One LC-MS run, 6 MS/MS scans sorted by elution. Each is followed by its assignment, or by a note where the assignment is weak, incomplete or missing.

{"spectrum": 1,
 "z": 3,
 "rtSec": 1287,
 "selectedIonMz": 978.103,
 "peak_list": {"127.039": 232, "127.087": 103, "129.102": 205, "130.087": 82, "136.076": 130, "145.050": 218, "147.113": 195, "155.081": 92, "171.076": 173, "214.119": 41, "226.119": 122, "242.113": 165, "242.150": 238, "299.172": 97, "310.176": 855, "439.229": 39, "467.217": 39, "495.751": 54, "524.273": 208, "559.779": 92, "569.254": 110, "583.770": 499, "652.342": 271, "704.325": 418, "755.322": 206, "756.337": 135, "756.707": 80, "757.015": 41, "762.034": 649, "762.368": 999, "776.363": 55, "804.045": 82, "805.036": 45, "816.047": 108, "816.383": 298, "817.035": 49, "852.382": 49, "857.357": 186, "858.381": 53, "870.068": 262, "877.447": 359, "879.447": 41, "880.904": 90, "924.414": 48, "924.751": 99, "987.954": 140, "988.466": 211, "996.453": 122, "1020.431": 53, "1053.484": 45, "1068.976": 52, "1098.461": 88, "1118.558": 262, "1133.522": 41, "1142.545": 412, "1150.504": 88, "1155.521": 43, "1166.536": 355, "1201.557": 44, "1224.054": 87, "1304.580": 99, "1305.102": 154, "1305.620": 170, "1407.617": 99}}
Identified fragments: -
Assignment: unidentified

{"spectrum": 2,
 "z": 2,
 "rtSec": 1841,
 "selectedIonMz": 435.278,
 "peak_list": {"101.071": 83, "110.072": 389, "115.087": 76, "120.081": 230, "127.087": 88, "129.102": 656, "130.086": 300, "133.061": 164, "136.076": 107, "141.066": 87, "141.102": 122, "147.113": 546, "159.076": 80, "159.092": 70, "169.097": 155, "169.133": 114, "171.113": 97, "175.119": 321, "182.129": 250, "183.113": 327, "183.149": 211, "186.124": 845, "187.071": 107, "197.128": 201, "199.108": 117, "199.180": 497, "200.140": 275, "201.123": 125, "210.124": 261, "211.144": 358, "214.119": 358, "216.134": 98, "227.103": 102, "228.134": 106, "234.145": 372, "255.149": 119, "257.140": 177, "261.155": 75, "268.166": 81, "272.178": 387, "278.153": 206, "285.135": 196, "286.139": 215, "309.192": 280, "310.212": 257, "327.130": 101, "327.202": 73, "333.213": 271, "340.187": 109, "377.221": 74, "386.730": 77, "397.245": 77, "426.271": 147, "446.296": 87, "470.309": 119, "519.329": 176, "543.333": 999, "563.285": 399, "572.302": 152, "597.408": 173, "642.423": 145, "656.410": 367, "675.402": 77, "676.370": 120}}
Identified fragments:
101.071  a1
129.102  y1-H2O
130.086  y1-NH3
147.113  y1
200.140  a2
210.124  b2-H2O
216.134  y2-H2O
228.134  b2
234.145  y2
272.178  y5^2+
309.192  b3-H2O
310.212  int(VPL)
327.202  b3
333.213  y3
397.245  int(PLVS)
426.271  parent-H2O^2+
446.296  y4
519.329  b5-H2O
642.423  y6
Assignment: QVVPLVSK, probability 0.95

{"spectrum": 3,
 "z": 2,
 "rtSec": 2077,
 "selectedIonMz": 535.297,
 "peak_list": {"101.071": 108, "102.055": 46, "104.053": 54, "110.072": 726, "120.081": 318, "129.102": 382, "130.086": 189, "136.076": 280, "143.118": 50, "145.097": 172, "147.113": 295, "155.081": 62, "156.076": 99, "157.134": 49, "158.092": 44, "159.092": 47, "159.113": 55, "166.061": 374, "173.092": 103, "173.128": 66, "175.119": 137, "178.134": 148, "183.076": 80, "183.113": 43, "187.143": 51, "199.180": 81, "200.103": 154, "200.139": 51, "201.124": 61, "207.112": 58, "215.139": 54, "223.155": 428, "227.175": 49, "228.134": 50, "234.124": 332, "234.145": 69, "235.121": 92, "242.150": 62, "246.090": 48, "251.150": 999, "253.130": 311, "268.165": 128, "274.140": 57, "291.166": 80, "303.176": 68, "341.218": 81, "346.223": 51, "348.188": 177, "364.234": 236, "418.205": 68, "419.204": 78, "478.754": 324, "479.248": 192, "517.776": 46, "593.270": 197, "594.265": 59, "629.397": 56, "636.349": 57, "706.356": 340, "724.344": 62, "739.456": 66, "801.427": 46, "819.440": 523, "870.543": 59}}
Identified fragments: -
Assignment: no peptide assigned

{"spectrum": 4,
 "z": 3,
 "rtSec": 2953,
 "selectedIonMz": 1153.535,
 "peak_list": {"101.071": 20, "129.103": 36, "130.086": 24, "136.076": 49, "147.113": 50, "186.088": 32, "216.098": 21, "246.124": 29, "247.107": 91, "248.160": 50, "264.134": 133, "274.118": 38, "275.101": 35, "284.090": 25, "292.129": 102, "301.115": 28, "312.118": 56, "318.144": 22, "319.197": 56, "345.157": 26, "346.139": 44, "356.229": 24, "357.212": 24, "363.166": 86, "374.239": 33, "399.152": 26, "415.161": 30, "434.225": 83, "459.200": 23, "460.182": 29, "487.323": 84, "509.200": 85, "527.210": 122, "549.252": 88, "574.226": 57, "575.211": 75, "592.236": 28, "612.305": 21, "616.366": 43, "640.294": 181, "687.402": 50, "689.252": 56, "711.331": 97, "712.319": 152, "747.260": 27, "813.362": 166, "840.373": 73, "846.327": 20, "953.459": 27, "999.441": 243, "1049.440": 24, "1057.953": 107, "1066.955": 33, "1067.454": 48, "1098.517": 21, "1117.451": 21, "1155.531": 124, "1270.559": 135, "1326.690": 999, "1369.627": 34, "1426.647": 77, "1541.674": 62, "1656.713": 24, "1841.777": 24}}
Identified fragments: -
Assignment: not identified

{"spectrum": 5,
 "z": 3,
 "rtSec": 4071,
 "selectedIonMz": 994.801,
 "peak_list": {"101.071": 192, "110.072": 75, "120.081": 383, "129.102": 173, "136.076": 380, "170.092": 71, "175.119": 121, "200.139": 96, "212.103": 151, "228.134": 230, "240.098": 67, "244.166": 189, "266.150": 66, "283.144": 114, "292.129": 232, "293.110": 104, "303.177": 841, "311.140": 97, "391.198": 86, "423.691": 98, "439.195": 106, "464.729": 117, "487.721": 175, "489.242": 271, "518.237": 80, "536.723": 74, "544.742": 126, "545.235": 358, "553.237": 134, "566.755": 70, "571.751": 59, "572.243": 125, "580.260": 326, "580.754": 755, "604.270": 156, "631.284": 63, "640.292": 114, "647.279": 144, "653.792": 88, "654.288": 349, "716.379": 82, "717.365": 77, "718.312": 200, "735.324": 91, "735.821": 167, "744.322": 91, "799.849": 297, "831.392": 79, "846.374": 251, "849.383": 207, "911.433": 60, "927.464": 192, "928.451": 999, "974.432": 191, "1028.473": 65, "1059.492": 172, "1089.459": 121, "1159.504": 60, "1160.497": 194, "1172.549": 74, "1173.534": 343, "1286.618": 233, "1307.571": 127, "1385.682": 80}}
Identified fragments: -
Assignment: unknown

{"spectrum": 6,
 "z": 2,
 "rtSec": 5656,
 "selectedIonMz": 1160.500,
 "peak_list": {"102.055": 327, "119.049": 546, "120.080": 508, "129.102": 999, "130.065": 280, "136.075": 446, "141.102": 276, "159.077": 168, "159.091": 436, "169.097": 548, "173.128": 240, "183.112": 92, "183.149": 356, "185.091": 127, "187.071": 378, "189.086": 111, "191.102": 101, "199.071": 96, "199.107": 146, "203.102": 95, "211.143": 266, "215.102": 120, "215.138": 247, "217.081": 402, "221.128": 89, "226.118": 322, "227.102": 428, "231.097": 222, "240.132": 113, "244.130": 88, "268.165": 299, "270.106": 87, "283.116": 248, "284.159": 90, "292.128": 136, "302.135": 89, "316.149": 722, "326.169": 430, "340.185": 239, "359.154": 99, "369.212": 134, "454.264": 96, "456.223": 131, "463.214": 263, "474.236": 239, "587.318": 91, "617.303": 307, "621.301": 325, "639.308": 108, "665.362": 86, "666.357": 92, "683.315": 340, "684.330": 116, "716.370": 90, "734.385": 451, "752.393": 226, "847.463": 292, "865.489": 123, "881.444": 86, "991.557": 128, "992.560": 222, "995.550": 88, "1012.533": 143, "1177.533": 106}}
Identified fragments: -
Assignment: unassigned

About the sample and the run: Sample origin: Drosophila melanogaster. The study asks how piRNA precursors from dual-strand clusters in Drosophila ovaries are exported from the nucleus, and identifies Bootlegger and Nxf3 as required factors. Nxf3 was immunoprecipitated from wild-type ovaries and its co-purifying proteins were identified by mass spectrometry. Conditions of this sample: strain: w1118; material: ovary; genotype: wild type (control); time: 3-5 days old; treatment: Nxf3 immunoprecipitation; extract: anti-Nxf3 immunoprecipitate, on-bead trypsin digest. Enzymatic digestion was performed using trypsin. For these measurements the instrument was Q Exactive HF and fragmentation was done by HCD.